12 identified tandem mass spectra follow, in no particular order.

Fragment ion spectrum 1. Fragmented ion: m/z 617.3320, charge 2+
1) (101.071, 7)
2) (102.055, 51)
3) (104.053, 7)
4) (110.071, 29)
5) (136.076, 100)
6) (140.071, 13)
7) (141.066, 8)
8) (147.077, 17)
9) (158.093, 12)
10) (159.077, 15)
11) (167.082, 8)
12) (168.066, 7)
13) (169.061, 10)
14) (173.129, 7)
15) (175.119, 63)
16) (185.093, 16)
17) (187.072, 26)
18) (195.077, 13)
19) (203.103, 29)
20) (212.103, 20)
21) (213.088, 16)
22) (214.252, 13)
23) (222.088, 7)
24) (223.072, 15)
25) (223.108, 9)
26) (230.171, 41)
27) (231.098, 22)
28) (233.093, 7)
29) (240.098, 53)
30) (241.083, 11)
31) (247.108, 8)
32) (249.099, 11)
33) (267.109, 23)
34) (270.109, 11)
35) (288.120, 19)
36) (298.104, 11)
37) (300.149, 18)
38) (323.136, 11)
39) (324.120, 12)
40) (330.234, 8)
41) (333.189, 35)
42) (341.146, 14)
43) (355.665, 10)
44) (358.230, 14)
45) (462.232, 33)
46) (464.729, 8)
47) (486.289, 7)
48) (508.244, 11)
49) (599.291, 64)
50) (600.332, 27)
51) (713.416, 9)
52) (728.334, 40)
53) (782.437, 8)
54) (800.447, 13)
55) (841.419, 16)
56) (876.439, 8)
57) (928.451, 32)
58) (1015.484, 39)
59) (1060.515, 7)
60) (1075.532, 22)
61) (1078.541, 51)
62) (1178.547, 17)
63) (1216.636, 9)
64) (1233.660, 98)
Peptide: (+229.16)-QQNISMQR (prob. 0.90)
Modifications: a TMT 6/10/11-plex tag on the N-terminus; Theoretical neutral mass: 1232.6498 Da; Mass error: -0.3 ppm; Bond coverage: 6 of 7; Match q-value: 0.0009; Protein's organism: Homo sapiens; Observed mass: 1232.649 Da; Stretches of unproven order: M6-Q7
Peak labels: immonium Q (101.071); immonium M (104.053); y(1)-NH3 (158.093); y(1) (175.119); intact tag (230.171); a(1) (330.234); b(1) (358.230); b(2) (486.289); b(3) (600.332); b(4) (713.416); b(5)-H2O (782.437); b(5) (800.447); y(7) (876.439); precursor (1233.660)

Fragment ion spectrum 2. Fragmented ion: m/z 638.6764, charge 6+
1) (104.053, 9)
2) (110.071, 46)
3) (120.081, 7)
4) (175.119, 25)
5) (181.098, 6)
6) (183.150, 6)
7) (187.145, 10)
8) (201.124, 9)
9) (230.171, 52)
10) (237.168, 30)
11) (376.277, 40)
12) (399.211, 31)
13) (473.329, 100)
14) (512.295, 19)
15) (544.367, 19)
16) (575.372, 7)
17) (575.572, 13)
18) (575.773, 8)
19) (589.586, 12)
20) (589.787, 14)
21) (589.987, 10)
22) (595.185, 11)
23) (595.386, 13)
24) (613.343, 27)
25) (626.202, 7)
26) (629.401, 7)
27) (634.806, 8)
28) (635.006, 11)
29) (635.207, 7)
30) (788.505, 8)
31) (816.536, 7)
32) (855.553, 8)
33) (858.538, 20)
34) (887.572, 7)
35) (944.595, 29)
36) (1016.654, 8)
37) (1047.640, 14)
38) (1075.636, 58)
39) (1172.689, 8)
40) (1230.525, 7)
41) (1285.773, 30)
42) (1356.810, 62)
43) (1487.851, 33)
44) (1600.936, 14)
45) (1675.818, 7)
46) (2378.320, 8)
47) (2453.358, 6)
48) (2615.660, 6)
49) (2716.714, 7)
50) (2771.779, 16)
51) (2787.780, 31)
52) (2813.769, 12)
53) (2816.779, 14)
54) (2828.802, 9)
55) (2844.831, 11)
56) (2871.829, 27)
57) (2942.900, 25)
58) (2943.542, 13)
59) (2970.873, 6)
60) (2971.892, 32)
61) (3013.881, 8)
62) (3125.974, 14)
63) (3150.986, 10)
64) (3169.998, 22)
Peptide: (+229.16)-SK(+229.16)NVGMPIAMLLHTDGAHERPGGDATVTISHR (prob. 0.90)
Modifications: a TMT 6/10/11-plex tag on the N-terminus and a TMT 6/10/11-plex tag on K2; Theoretical neutral mass: 3826.0136 Da; Mass error: +0.3 ppm; Bond coverage: 14 of 31; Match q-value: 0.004; Protein's organism: Homo sapiens; Observed mass: 3826.015 Da; Stretches of unproven order: S1-N3, L12-D24, A25-V27, S30-H31
Peak labels: immonium M (104.053); immonium H (110.071); y(1) (175.119); intact tag (230.171); y(3) (399.211); y(4) (512.295); y(5) (613.343); b(3) (788.505); b(4) (887.572); b(5) (944.595); a(6) (1047.640); b(6) (1075.636); b(7) (1172.689); b(8) (1285.773); b(9) (1356.810); b(10) (1487.851); b(11) (1600.936); b(24) (2943.542)

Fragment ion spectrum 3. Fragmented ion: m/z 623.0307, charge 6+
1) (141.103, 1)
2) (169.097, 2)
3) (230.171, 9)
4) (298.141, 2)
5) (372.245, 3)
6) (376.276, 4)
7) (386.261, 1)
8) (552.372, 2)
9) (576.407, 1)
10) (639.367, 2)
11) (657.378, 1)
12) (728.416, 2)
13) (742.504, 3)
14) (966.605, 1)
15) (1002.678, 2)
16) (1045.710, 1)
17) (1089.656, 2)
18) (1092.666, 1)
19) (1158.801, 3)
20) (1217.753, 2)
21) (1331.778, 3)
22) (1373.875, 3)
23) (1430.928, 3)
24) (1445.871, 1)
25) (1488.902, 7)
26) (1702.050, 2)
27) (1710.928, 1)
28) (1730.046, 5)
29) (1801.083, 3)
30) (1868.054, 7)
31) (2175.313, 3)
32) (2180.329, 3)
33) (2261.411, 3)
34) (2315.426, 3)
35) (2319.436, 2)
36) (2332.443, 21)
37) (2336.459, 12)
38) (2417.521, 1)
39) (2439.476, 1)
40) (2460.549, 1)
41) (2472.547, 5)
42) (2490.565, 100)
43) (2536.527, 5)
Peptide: (+229.16)-AAPSTAPAEATPPK(+229.16)PGEAEAPPK(+229.16)HPGVLK(+229.16) (prob. 0.90)
Modifications: a TMT 6/10/11-plex tag on the N-terminus, a TMT 6/10/11-plex tag on K14, a TMT 6/10/11-plex tag on K23 and a TMT 6/10/11-plex tag on K29; Theoretical neutral mass: 3732.1386 Da; Mass error: +0.5 ppm; Bond coverage: 9 of 28; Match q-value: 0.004; Protein's organism: Homo sapiens; Observed mass: 3732.141 Da; Stretches of unproven order: A1-A2, P3-T5, P7-T11, P13-E17, A18-A20, P21-H24, P25-L28
Peak labels: intact tag (230.171); b(2) (372.245); y(1) (376.276); b(5)-H2O (639.367); b(5) (657.378); b(6) (728.416); y(5) (742.504); y(9) (1430.928); y(12) (1702.050); y(17) (2439.476); y(18) (2536.527)

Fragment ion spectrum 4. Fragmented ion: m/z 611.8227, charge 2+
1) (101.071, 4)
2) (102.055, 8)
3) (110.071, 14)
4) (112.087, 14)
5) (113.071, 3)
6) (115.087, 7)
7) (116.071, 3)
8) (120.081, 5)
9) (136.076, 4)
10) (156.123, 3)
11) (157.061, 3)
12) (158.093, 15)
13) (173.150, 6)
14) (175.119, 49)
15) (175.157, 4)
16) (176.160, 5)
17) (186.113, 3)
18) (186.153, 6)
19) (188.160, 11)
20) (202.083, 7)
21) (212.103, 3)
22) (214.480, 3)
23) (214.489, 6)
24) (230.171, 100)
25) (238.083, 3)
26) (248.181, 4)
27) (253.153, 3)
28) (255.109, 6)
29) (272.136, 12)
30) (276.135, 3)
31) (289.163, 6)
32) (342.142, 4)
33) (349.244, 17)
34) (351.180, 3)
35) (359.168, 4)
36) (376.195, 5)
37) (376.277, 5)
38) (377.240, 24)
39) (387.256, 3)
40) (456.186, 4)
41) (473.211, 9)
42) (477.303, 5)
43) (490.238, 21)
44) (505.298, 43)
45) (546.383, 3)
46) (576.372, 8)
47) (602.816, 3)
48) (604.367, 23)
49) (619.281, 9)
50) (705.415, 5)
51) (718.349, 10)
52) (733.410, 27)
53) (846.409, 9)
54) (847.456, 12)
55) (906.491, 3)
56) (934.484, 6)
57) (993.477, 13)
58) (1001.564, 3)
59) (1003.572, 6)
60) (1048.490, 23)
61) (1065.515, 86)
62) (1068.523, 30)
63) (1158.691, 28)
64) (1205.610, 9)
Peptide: (+229.16)-FQVENSNR (prob. 0.99)
Modifications: a TMT 6/10/11-plex tag on the N-terminus; Theoretical neutral mass: 1221.6305 Da; Mass error: +0.3 ppm; Bond coverage: 7 of 7; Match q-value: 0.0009; Protein's organism: Bos taurus; Observed mass: 1221.631 Da; Stretches of unproven order: none
Peak labels: immonium Q (101.071); immonium E (102.055); immonium R-NH3 (112.087); immonium F (120.081); y(1)-NH3 (158.093); y(1) (175.119); internal NS (202.083); intact tag (230.171); y(2)-NH3 (272.136); y(2) (289.163); a(1) (349.244); y(3)-NH3 (359.168); y(3) (376.195); b(1) (377.240); y(4)-NH3 (473.211); a(2) (477.303); y(4) (490.238); b(2) (505.298); a(3) (576.372); precursor-H2O^2 (602.816); b(3) (604.367); y(5) (619.281); a(4) (705.415); y(6) (718.349); b(4) (733.410); y(7) (846.409); b(5) (847.456); a(6) (906.491); b(6) (934.484)

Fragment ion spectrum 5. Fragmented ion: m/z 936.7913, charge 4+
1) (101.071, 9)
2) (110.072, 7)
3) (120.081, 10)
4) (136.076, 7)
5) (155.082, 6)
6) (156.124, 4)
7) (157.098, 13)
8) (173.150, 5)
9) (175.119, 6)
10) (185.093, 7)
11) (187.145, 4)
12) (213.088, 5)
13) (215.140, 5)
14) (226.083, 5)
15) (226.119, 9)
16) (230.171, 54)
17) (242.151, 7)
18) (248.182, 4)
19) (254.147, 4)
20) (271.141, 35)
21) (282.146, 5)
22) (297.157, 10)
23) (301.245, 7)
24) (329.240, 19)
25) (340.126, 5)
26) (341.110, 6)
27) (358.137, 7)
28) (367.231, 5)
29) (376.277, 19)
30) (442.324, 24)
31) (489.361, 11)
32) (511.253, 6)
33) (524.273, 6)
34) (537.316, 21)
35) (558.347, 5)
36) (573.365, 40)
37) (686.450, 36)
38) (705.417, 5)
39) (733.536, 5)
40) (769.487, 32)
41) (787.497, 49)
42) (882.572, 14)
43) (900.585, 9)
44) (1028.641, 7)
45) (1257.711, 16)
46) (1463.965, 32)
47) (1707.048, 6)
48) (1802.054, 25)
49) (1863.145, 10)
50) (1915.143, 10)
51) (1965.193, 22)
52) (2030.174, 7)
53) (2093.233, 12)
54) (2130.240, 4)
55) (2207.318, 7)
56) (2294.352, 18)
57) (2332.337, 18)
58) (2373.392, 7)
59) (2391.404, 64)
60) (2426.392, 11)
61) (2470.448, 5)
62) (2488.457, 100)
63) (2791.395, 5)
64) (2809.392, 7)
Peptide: (+229.16)-VLMLTLQNDPPSLETGVQDK(+229.16)EMLK(+229.16)K(+229.16) (prob. 0.99)
Modifications: a TMT 6/10/11-plex tag on the N-terminus, a TMT 6/10/11-plex tag on K20, a TMT 6/10/11-plex tag on K24 and a TMT 6/10/11-plex tag on K25; Theoretical neutral mass: 3743.1388 Da; Mass error: -0.7 ppm; Bond coverage: 14 of 24; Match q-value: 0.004; Protein's organism: Homo sapiens; Observed mass: 3743.136 Da; Stretches of unproven order: N8-D9, P10-L13, E14-T15, G16-V17, Q18-D19, K20-L23
Peak labels: immonium Q (101.071); intact tag (230.171); internal PPS (282.146); a(1) (301.245); b(1) (329.240); internal QND (358.137); y(1) (376.277); b(2) (442.324); internal PPSLE (524.273); b(3) (573.365); b(4) (686.450); y(2) (733.536); b(5)-H2O (769.487); b(5) (787.497); b(6)-H2O (882.572); b(6) (900.585); b(7) (1028.641); b(9) (1257.711); y(6) (1463.965); y(8) (1707.048); y(10) (1863.145); y(12) (2093.233); y(15)-NH3 (2373.392); y(16)-NH3 (2470.448)

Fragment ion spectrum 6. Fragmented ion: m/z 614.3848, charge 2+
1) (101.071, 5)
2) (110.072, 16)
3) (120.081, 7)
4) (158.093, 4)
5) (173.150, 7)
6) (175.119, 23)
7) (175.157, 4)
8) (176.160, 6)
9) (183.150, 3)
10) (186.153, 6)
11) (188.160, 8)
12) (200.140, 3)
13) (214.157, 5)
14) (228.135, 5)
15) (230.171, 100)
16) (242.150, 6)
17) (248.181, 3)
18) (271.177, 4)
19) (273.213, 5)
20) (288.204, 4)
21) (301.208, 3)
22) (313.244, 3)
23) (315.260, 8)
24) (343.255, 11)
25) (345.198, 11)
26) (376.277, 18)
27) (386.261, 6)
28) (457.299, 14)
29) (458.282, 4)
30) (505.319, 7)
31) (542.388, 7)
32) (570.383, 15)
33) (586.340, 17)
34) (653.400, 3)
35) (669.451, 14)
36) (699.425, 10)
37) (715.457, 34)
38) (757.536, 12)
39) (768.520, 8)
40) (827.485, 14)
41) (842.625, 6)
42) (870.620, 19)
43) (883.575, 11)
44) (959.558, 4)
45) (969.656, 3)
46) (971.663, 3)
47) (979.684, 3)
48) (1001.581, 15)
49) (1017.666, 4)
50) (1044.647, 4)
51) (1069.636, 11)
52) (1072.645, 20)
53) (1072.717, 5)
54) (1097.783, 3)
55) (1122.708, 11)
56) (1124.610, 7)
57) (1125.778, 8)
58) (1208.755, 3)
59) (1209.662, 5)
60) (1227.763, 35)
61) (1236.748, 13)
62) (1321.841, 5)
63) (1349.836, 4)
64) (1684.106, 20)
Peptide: (+229.16)-DLQLQILR (prob. 0.99)
Modifications: a TMT 6/10/11-plex tag on the N-terminus; Theoretical neutral mass: 1226.7550 Da; Mass error: +0.1 ppm; Bond coverage: 7 of 7; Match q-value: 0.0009; Protein's organism: Homo sapiens; Observed mass: 1226.755 Da; Stretches of unproven order: none
Peak labels: immonium Q (101.071); y(1)-NH3 (158.093); y(1) (175.119); intact tag (230.171); y(2)-NH3 (271.177); y(2) (288.204); b(1) (345.198); b(2) (458.282); b(3) (586.340); b(4) (699.425); b(5) (827.485); y(7) (883.575); precursor (1227.763)

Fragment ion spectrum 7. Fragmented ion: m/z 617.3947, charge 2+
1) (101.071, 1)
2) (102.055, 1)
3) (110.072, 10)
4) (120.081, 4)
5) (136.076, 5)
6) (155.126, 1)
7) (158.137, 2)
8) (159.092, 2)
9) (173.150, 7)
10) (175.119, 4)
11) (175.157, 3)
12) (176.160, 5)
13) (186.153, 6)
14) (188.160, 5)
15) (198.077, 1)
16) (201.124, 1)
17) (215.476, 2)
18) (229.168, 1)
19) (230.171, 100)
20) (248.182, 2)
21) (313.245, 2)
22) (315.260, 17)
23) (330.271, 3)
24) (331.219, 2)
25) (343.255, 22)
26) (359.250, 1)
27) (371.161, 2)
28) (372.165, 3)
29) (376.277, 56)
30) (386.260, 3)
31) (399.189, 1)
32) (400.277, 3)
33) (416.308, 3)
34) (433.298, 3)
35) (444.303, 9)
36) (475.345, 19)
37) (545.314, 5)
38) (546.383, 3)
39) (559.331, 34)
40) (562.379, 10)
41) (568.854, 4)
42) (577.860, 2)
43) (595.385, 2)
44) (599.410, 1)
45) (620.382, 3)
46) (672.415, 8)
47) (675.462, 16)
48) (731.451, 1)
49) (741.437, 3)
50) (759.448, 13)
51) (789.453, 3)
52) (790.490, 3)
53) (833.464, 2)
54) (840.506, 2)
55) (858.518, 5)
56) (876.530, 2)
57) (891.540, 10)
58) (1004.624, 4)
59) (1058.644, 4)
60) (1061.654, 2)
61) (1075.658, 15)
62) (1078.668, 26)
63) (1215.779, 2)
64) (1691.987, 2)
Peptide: (+229.16)-LTDLSVK(+229.16) (prob. 0.99)
Modifications: a TMT 6/10/11-plex tag on the N-terminus and a TMT 6/10/11-plex tag on K7; Theoretical neutral mass: 1232.7746 Da; Mass error: +0.2 ppm; Bond coverage: 6 of 6; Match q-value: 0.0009; Protein's organism: Homo sapiens; Observed mass: 1232.775 Da; Stretches of unproven order: none
Peak labels: internal LS (201.124); intact tag (230.171); a(1) (315.260); b(1) (343.255); y(1)-NH3 (359.250); y(1) (376.277); a(2) (416.308); b(2) (444.303); y(2) (475.345); b(3) (559.331); y(3) (562.379); b(4) (672.415); y(4) (675.462); a(5) (731.451); b(5)-H2O (741.437); b(5) (759.448); y(5) (790.490); b(6)-H2O (840.506); b(6) (858.518); y(6) (891.540)

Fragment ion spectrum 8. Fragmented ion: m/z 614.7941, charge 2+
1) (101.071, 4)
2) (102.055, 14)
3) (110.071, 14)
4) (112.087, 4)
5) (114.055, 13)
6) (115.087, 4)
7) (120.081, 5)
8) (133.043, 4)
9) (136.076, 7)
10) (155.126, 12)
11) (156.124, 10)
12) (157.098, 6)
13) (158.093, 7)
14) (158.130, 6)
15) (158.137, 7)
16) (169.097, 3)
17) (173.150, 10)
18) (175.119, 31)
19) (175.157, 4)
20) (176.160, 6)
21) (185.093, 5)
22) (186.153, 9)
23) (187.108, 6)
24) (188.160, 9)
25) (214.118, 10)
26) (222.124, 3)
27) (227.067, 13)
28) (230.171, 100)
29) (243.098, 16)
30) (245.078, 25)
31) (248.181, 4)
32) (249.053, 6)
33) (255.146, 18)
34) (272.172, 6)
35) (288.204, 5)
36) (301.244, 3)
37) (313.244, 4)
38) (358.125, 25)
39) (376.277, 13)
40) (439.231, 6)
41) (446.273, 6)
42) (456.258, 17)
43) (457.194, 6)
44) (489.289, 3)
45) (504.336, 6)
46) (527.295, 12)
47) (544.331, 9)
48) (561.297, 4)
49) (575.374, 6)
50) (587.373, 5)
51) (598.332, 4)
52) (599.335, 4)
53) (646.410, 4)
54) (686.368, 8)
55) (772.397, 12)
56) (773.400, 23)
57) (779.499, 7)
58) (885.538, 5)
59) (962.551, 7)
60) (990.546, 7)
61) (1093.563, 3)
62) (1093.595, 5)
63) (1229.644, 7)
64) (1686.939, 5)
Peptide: (+42.01)-AEDVSSAAPSPR (prob. 0.99)
Modifications: acetylation on the N-terminus; Theoretical neutral mass: 1227.5731 Da; Mass error: +0.4 ppm; Bond coverage: 9 of 11; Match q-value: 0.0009; Protein's organism: Homo sapiens; Observed mass: 1227.574 Da; Stretches of unproven order: P9-S10
Peak labels: immonium E (102.055); immonium R-NH3 (112.087); b(1) (114.055); y(1)-NH3 (158.093); y(1) (175.119); b(2) (243.098); y(2)-NH3 (255.146); y(2) (272.172); b(3) (358.125); y(4)-NH3 (439.231); y(4) (456.258); b(4) (457.194); y(5) (527.295); y(6) (598.332); y(8) (772.397)

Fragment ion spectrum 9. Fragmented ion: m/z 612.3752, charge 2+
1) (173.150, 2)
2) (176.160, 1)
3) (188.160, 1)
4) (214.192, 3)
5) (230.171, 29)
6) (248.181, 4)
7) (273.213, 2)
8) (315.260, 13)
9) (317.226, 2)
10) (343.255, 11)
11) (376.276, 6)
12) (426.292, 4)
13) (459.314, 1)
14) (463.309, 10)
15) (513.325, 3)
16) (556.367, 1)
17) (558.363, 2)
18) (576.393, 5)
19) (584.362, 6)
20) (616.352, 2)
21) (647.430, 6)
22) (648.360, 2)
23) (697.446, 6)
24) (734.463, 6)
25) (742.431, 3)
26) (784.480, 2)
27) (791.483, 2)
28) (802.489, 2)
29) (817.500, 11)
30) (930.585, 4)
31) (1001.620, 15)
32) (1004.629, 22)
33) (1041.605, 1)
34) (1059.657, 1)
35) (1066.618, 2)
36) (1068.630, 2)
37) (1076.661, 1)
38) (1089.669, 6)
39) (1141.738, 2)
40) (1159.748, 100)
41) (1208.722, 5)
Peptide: (+229.16)-LM(+15.99)SAISK(+229.16) (prob. 0.99)
Modifications: a TMT 6/10/11-plex tag on the N-terminus, oxidation on M2 and a TMT 6/10/11-plex tag on K7; Theoretical neutral mass: 1222.7361 Da; Mass error: -0.2 ppm; Bond coverage: 6 of 6; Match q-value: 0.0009; Protein's organism: Homo sapiens; Observed mass: 1222.736 Da; Stretches of unproven order: none
Peak labels: intact tag (230.171); a(1) (315.260); b(1) (343.255); y(1) (376.276); b(2)-CH4SO (426.292); y(2) (463.309); b(3)-CH4SO (513.325); y(3) (576.393); b(4)-CH4SO (584.362); y(4) (647.430); b(4) (648.360); b(5)-CH4SO (697.446); y(5) (734.463); b(6)-CH4SO (784.480); y(6)-CH4SO (817.500)

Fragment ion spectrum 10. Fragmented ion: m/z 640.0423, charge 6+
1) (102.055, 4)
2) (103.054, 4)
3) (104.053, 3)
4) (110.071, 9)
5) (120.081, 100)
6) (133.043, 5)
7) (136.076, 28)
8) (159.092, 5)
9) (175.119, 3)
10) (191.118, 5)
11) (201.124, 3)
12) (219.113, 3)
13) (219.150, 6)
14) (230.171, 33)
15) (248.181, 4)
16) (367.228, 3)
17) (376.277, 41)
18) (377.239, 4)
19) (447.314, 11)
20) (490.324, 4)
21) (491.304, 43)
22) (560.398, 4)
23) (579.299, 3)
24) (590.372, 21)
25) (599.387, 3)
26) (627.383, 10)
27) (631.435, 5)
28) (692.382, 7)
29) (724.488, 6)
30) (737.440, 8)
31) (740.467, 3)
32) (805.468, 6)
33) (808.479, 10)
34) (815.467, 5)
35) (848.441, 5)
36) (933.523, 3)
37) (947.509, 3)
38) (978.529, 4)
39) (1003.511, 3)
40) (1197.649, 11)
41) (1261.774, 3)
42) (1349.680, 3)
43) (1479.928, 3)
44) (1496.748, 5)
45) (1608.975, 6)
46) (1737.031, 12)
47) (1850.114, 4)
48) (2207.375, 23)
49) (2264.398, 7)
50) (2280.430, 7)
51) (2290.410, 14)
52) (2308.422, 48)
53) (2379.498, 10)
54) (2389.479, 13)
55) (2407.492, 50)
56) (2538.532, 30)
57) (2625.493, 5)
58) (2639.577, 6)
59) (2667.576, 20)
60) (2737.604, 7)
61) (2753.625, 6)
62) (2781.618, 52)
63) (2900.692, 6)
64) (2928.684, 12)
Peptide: (+229.16)-HK(+229.16)PK(+229.16)ATEEQLK(+229.16)TVMENFVAFVDK(+229.16) (prob. 0.99)
Modifications: a TMT 6/10/11-plex tag on the N-terminus, a TMT 6/10/11-plex tag on K2, a TMT 6/10/11-plex tag on K4, a TMT 6/10/11-plex tag on K11 and a TMT 6/10/11-plex tag on K23; Theoretical neutral mass: 3834.2092 Da; Mass error: +0.2 ppm; Bond coverage: 18 of 22; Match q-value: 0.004; Protein's organism: Bos taurus; Observed mass: 3834.210 Da; Stretches of unproven order: P3-E7
Peak labels: immonium E (102.055); immonium M (104.053); immonium H (110.071); immonium F (120.081); internal AF-CO (191.118); internal TV (201.124); internal AF (219.113); intact tag (230.171); b(1) (367.228); y(1) (376.277); y(2) (491.304); y(3) (590.372); b(2) (724.488); y(4) (737.440); b(7)^2 (740.467); y(5) (808.479); b(7) (1479.928); b(8) (1608.975); b(9) (1737.031); b(10) (1850.114); b(11) (2207.375); a(12) (2280.430); b(12)-H2O (2290.410); b(12) (2308.422); a(13) (2379.498); b(13)-H2O (2389.479); b(13) (2407.492); b(14) (2538.532); a(15) (2639.577); b(15) (2667.576); a(16) (2753.625); b(16) (2781.618); a(17) (2900.692); b(17) (2928.684)

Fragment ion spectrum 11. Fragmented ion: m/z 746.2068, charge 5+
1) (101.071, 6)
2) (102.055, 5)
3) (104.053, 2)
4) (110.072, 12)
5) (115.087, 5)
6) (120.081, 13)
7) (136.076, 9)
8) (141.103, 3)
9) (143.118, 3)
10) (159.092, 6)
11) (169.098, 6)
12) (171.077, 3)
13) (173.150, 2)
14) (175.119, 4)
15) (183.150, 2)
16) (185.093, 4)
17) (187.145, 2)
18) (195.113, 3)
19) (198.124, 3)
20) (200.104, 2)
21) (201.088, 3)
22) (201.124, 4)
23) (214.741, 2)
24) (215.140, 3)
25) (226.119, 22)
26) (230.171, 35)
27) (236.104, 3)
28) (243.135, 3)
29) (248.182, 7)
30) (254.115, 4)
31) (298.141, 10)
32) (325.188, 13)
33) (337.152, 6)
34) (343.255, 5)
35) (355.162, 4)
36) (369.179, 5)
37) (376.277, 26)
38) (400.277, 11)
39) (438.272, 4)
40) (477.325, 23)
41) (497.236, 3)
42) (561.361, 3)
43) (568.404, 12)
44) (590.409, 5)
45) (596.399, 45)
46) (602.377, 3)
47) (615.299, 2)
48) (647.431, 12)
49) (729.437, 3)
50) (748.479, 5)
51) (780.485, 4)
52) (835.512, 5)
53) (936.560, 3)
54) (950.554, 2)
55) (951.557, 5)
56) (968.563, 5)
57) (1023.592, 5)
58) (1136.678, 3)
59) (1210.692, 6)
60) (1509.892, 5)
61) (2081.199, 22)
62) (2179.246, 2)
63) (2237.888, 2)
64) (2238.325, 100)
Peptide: (+229.16)-LGPVPSSTIEPAEAQSASSDLPQVLSTSTGLTK(+229.16) (prob. 0.90)
Modifications: a TMT 6/10/11-plex tag on the N-terminus and a TMT 6/10/11-plex tag on K33; Theoretical neutral mass: 3725.9981 Da; Mass error: -0.1 ppm; Bond coverage: 15 of 32; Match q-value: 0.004; Observed mass: 3725.998 Da; Stretches of unproven order: P3-V4, P5-S6, S7-T8, I9-E10, P11-V24
Peak labels: immonium Q (101.071); immonium E (102.055); intact tag (230.171); internal EPA (298.141); internal PQV (325.188); b(1) (343.255); internal PAEA (369.179); y(1) (376.277); b(2) (400.277); internal LPQV (438.272); y(2) (477.325); internal PAEAQ (497.236); a(4) (568.404); y(3) (590.409); b(4) (596.399); internal PSSTIE (615.299); y(4) (647.431); y(5) (748.479); b(6) (780.485); y(6) (835.512); y(7) (936.560); b(8)-H2O (950.554); b(8) (968.563); y(8) (1023.592); y(9) (1136.678); b(10) (1210.692)

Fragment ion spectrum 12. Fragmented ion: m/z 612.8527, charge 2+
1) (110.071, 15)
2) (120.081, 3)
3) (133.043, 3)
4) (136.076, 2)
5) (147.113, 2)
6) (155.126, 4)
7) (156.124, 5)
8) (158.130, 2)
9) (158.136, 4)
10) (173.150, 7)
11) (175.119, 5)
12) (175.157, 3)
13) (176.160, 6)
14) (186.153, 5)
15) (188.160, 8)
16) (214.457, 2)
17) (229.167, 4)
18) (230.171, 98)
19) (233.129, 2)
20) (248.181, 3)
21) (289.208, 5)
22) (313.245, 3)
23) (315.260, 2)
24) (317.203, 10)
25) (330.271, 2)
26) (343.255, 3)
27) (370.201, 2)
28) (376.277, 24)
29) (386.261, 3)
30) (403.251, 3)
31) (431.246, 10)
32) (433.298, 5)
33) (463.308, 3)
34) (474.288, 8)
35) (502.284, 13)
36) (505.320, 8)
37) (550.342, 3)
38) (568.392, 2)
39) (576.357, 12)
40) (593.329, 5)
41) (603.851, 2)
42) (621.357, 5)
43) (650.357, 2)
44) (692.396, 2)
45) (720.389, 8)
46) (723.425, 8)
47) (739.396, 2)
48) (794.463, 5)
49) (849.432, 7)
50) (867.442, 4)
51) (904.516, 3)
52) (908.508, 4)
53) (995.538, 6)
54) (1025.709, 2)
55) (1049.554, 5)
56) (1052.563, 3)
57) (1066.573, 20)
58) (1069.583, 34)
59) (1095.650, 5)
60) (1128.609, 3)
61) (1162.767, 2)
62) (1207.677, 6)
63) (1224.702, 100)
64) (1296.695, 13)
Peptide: (+229.16)-SNAFAEK(+229.16) (prob. 0.99)
Modifications: a TMT 6/10/11-plex tag on the N-terminus and a TMT 6/10/11-plex tag on K7; Theoretical neutral mass: 1223.6916 Da; Mass error: -0.6 ppm; Bond coverage: 6 of 6; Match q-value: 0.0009; Protein's organism: Homo sapiens; Observed mass: 1223.691 Da; Stretches of unproven order: none
Peak labels: immonium F (120.081); intact tag (230.171); a(1) (289.208); b(1) (317.203); y(1) (376.277); a(2) (403.251); b(2) (431.246); a(3) (474.288); b(3) (502.284); y(2) (505.320); y(3) (576.357); precursor-H2O^2 (603.851); a(5) (692.396); b(5) (720.389); y(4) (723.425); y(5) (794.463); b(6) (849.432); y(6) (908.508); precursor (1224.702)

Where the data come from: Organism of origin: Homo sapiens. Cleavage enzyme: trypsin. The measurements were made on Q Exactive HF-X. The peak lists were processed by MaxQuant, which moves fragments of known charge to their 1+ m/z.